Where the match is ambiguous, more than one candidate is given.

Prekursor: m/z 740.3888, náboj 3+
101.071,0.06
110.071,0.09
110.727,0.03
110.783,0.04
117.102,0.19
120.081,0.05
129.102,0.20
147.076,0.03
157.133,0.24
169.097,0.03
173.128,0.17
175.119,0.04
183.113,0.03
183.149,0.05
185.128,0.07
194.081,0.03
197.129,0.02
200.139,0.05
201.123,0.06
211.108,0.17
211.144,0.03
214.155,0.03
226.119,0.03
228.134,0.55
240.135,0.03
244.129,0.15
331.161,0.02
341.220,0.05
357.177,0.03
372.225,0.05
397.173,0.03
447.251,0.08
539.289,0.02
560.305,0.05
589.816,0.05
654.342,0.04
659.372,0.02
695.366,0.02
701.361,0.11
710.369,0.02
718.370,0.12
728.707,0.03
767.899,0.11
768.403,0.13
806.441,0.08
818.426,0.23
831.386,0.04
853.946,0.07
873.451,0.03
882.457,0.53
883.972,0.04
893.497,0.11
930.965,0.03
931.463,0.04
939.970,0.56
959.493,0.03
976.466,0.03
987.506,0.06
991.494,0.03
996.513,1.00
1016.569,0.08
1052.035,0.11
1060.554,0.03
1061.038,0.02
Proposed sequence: VQLDGATVQEAVDYLRSQAR, 0.99
Mods: none | Chemical formula: C94H155N29O33 | Calculated monoisotopic mass: 2218.1342 Da | Mass error: +4.7 ppm | Matched intensity: 68% | Source protein: Type II and III secretion system protein (Amuc_1638, B2UM14)
Peak annotations:
996.513: y18^2+
939.970: y17^2+
228.134: b2
882.457: y16^2+
818.426: y14^2+
173.128: internal-TV-28
211.108: b2-17
768.403: y13^2+ isotope
718.370: y12^2+
767.899: y13^2+
1052.035: y19-17^2+
893.497: y7
447.251: y7^2+
853.946: y15^2+
987.506: b18^2+
201.123: internal-TV
101.071: imm Q
200.139: a2
589.816: y10^2+
341.220: b3
654.342: y11^2+
931.463: y17-17^2+
175.119: y1
991.494: y8-17
357.177: internal-QLD
930.965: y17-18^2+
873.451: y16-18^2+
183.113: internal-TV-18

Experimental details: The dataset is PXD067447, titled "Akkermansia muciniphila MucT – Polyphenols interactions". Species: Akkermansia muciniphila ATCC BAA-835. Experimental condition: strain: MucT (ATCC BAA-835); material: cells; medium: basal medium; treatment: vehicle control; time: 21 h. Protease: trypsin. Mass spectrometer Orbitrap Exploris 480, fragmentation HCD.